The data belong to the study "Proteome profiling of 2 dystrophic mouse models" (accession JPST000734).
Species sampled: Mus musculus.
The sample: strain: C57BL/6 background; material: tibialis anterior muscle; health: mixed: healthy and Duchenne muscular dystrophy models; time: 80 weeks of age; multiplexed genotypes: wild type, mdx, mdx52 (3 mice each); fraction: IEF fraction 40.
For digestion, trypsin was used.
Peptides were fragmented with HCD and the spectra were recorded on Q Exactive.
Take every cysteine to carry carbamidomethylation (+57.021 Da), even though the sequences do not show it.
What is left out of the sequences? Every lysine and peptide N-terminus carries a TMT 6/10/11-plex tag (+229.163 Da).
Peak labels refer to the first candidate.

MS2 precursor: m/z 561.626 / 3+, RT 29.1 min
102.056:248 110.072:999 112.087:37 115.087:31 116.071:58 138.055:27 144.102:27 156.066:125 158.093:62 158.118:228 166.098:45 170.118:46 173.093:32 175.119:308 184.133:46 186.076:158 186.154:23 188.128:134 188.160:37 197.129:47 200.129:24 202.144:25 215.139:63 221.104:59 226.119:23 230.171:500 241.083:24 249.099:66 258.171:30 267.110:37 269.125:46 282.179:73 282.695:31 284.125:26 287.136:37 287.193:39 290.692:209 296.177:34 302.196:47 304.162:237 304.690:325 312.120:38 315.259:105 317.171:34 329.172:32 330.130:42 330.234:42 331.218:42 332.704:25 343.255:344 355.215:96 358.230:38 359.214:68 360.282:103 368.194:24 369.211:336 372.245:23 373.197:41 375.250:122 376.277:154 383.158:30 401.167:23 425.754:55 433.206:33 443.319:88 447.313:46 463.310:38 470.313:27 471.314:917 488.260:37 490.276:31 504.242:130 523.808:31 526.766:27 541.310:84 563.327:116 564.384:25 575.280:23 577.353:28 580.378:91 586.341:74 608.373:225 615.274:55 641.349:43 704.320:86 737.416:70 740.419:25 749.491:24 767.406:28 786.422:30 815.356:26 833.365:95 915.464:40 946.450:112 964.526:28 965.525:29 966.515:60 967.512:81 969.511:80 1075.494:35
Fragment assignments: imm E = 102.06, imm H = 110.07, imm R-NH3 = 112.09, tag ion = 230.17, int(HE-H2O) = 249.10, int(HE) = 267.11, b3-NH3++ = 296.18, b3++ = 304.69, int(EEA-H2O) = 312.12, a1 = 315.26, int(EEA) = 330.13, b1 = 343.26, b4++ = 369.21, b5++ = 425.75, a2 = 443.32, b2 = 471.31, b6++ = 490.28, y4 = 504.24, y5 = 575.28, a3 = 580.38, b3 = 608.37, y6 = 704.32, b4 = 737.42, y7-H2O = 815.36, y7 = 833.37, y8 = 946.45, y9 = 1075.49
Rank 1: IQHELEEAEERA (low, 50%); LQHELEEAEERA (low, 50%)